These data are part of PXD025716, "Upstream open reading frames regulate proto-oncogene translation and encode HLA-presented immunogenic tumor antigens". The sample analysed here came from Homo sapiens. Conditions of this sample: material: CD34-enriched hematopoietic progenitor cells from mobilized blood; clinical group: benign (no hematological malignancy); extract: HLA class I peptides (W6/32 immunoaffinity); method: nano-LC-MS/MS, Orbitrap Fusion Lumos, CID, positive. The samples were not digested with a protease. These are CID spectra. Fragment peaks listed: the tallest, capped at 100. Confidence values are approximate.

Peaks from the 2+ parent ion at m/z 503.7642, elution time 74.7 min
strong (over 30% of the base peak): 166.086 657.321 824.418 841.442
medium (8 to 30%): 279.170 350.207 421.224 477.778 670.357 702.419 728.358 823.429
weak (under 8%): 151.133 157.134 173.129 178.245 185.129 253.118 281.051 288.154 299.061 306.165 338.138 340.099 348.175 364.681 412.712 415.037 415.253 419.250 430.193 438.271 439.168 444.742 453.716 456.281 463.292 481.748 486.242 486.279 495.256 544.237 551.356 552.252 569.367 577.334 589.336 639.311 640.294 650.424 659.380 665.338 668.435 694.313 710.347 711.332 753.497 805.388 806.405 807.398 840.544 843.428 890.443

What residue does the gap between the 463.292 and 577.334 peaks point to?
The observed gap, 114.042, agrees with the residue mass of asparagine (N), 114.043.

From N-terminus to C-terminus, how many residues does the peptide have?
It has 9 residues.

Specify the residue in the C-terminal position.
F (phenylalanine).

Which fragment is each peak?
m/z 841.442: b8
m/z 657.321: b6
m/z 166.086: y1
m/z 824.418: b8-NH3
m/z 350.207: y3
m/z 728.358: b7
m/z 823.429: b8-H2O
m/z 279.170: y2
m/z 711.332: b7-NH3
m/z 463.292: y4
m/z 544.237: b5
m/z 640.294: b6-NH3
m/z 185.129: internal IA
m/z 639.311: b6-H2O
m/z 157.134: internal IA-CO
m/z 710.347: b7-H2O
m/z 806.405: y7
m/z 430.193: b4
m/z 495.256: parent-NH3++
m/z 577.334: y5
m/z 173.129: a2

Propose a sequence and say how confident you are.
SINDNIAIF
Probability: 99%

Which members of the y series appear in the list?
y1, y2, y3, y4, y5 and y7.

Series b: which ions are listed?
b4, b5, b6, b7 and b8.

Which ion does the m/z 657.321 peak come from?
The ion at m/z 657.321 is b6, corresponding to the first 6 residues (SINDNI), charge 1+.